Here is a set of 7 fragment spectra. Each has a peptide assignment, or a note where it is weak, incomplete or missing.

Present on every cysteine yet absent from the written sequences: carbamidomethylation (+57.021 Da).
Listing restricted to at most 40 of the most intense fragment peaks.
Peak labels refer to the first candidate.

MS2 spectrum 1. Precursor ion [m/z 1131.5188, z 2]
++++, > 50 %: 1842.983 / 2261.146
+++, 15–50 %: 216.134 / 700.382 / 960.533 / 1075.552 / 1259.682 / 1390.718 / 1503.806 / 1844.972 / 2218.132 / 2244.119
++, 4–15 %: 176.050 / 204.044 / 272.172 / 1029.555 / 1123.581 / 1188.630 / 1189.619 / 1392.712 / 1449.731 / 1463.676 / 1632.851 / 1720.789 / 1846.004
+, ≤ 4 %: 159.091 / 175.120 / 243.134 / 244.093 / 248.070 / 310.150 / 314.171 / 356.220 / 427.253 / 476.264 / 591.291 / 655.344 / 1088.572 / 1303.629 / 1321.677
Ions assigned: -
Assignment: no confident match
Precursor neutral mass: 2261.023 Da

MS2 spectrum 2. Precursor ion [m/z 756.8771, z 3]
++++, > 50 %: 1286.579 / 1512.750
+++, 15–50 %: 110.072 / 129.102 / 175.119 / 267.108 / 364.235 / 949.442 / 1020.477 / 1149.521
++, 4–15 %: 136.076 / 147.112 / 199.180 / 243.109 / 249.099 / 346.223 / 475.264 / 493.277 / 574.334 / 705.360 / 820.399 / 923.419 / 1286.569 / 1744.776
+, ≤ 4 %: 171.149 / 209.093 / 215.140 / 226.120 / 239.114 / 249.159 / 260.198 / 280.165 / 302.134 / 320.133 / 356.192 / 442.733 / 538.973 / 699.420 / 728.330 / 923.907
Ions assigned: -
Assignment: no peptide assigned
Precursor neutral mass: 2267.609 Da

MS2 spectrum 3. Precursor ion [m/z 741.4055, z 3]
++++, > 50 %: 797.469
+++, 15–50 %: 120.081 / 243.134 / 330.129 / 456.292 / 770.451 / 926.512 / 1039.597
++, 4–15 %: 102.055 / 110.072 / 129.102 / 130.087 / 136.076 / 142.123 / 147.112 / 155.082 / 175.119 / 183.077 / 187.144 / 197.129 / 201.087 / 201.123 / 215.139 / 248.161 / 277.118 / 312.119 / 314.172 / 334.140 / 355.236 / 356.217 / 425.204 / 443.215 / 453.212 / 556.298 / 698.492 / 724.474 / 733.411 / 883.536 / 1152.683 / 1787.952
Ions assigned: -
Assignment: no peptide assigned
Precursor neutral mass: 2221.195 Da

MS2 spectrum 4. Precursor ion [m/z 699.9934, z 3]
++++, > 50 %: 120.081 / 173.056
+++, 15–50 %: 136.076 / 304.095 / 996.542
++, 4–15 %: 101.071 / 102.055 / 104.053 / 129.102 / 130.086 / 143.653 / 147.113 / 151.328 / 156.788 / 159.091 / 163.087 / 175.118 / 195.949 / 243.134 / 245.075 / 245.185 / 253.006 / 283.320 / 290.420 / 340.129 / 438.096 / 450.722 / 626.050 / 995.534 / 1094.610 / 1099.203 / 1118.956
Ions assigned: -
Assignment: not identified
Precursor neutral mass: 2096.958 Da

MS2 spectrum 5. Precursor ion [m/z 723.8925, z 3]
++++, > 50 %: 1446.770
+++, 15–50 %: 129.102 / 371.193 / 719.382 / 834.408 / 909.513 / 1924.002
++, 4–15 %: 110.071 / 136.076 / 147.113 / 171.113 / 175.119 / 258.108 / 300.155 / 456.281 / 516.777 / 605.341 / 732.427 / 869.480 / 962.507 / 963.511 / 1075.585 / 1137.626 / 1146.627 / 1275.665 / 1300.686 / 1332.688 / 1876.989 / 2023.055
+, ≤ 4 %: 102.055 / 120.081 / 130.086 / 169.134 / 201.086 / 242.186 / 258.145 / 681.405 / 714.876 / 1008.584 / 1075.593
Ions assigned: -
Assignment: no confident match
Precursor neutral mass: 2168.656 Da

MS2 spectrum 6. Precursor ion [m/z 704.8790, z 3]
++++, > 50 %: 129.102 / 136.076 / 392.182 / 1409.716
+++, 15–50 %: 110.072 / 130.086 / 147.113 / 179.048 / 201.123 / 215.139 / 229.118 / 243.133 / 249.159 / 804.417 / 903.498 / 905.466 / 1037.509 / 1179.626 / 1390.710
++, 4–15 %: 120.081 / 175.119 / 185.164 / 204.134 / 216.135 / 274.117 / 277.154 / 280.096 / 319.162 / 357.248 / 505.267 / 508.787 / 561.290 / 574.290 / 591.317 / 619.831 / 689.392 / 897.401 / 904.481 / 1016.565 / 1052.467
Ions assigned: -
Assignment: no confident match
Precursor neutral mass: 2111.615 Da

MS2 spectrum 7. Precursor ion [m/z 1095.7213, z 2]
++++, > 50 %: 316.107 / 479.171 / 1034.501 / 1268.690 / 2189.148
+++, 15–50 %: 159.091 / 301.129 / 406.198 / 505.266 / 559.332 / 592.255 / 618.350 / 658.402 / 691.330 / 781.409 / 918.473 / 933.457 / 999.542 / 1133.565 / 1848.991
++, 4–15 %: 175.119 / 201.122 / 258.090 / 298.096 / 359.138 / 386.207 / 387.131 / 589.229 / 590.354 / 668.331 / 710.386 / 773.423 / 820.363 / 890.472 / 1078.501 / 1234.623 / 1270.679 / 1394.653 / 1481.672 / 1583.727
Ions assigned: -
Assignment: unidentified
Precursor neutral mass: 2189.428 Da

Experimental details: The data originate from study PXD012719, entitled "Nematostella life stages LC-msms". The specimen is from Nematostella vectensis. Digestion was done with trypsin. The instrument in this experiment was Q Exactive. Peaks come from MaxQuant's processed lists, in which most multiply charged fragments are given as 1+.